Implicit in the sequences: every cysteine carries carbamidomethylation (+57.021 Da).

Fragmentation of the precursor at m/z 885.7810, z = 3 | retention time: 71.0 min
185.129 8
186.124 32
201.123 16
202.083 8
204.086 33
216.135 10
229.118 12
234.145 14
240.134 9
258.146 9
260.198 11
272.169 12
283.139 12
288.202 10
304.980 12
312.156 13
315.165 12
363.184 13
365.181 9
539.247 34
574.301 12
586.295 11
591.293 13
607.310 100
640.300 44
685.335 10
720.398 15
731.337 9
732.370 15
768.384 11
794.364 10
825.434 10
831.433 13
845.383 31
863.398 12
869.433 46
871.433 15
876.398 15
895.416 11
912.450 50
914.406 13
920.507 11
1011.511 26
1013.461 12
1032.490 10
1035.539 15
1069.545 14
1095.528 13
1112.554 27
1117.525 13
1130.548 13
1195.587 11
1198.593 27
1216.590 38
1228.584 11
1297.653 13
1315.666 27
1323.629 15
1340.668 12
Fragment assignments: 234.145 is y2, 365.181 is y3, 539.247 is y5, 640.300 is y6, 912.450 is y8, 1011.511 is y9, 1112.554 is y10, 1340.668 is y12, 186.124 is b2, 574.301 is b6, 1117.525 is b11, 1216.590 is b12, 1315.666 is b13, 216.135 is y2-H2O, 794.364 is y7-NH3, 895.416 is y8-NH3, 1095.528 is y10-NH3, 1323.629 is y12-NH3, 685.335 is b7-NH3, 1013.461 is b10-NH3, 1198.593 is b12-H2O, 1297.653 is b13-H2O, 201.123 is internal TV, 229.118 is internal VE, 240.134 is internal ASV-H2O, 258.146 is internal ASV
Best hit: GKPSGFQEQASVVVETVTK(+43.01)TSSMSK
Match probability: 0.90
Other possibilities: nothing close
Chemical formula: C112H187N31O41S
Theoretical neutral mass: 2654.3221 Da
Error: -0.4 ppm
Explained intensity: 47%
Bond coverage: 12 of 24
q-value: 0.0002
Order taken from the database: G1-K2, P3-F6, Q7-S11, V14-E15, T18-K19, S24-K25

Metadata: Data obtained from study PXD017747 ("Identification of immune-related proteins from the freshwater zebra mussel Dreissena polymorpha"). Biological source: Dreissena polymorpha. Enzyme: trypsin. Acquisition was done on Q Exactive HF.